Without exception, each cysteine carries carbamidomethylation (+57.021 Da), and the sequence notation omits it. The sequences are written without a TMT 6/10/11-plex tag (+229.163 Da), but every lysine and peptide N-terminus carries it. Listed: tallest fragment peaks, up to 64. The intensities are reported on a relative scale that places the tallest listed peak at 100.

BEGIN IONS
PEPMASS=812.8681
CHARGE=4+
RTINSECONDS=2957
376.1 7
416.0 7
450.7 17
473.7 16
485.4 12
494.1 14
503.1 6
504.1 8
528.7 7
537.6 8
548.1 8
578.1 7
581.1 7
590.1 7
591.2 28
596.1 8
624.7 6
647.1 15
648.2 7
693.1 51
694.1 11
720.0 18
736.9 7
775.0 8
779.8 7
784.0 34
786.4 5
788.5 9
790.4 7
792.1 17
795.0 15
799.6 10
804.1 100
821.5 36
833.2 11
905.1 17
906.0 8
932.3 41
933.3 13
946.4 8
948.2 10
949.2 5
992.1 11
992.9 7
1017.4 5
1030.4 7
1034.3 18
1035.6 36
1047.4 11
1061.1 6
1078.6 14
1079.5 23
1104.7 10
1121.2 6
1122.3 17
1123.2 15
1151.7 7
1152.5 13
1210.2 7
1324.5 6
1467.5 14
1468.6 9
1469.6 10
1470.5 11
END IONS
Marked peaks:
473.7: y7^2
485.4: b3-H2O
503.1: b3
596.1: y9^2
647.1: b5
648.2: b5 M+1
693.1: y18^3
788.5: p-H3PO4^4
804.1: b16-H3PO4^2 or b15^2
821.5: y13^2
946.4: y7
992.9: b27-H3PO4^3
1078.6: b20^2
1151.7: b22-H3PO4^2
1324.5: y25-H3PO4^2
1469.6: b26^2
ID: ASDSGPSS[Phospho]SSSSSSSPPRTPFPYITCHR
How sure: 0.30
Other contenders: ASDSGPS[Phospho]SSSSSSSSPPRTPFPYITCHR, 0.25; ASDSGPSSSSSSSSS[Phospho]PPRTPFPYITCHR, 0.15; ASDSGPSSS[Phospho]SSSSSSPPRTPFPYITCHR, 0.10; something else, 0.20
The peaks do not settle the modification site.
Observed mass: 3247.443 Da

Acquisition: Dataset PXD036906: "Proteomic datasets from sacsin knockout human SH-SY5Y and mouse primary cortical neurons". The sample is from Mus musculus. The digest was prepared with trypsin. MS/MS fragmentation: CID. Low-resolution MS/MS; allow 0.5 m/z on fragment masses.